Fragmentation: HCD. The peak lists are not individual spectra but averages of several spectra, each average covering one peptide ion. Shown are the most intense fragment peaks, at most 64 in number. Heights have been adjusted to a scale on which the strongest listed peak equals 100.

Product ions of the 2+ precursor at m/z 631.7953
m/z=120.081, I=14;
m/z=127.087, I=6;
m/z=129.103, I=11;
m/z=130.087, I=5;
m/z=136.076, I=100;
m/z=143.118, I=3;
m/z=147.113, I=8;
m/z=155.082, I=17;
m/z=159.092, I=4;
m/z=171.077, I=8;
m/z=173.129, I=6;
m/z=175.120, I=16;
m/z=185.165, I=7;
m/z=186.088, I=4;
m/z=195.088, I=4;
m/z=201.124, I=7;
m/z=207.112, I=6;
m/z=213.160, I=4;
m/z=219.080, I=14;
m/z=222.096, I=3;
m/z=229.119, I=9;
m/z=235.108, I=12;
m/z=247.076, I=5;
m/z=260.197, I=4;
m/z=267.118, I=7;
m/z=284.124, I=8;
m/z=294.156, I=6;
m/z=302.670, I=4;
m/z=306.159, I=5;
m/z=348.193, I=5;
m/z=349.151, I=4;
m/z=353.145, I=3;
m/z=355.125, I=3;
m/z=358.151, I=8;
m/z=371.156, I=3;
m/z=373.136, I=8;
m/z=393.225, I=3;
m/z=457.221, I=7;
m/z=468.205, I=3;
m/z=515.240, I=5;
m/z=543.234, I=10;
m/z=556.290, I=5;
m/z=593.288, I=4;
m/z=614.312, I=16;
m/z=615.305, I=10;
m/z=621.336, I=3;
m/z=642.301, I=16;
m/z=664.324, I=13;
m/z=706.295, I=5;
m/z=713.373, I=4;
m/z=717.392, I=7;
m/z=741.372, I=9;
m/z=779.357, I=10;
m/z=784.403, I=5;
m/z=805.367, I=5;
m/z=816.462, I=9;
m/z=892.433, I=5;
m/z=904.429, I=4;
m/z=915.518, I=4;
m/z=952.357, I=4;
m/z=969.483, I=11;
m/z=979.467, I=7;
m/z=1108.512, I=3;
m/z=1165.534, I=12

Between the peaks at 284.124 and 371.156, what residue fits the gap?
Peak-to-peak difference 87.032; matches serine (S), residue mass 87.032.

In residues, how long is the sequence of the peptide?
It contains 11 residues.

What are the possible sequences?
PGESLDAWTMR
Estimated confidence: 99%

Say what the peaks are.
127.087 = a2 | 155.082 = b2 | 159.092 = Imm-W | 175.120 = y1 | 284.124 = b3 | 306.159 = y2 | 353.145 = b4-H2O | 371.156 = b4 | 593.288 = y4 | 664.324 = y5 | 779.357 = y6 | 892.433 = y7 | 979.467 = y8 | 1108.512 = y9 | 1165.534 = y10

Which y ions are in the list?
y1, y2, y4, y5, y6, y7, y8, y9 and y10.

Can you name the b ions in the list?
b2, b3 and b4.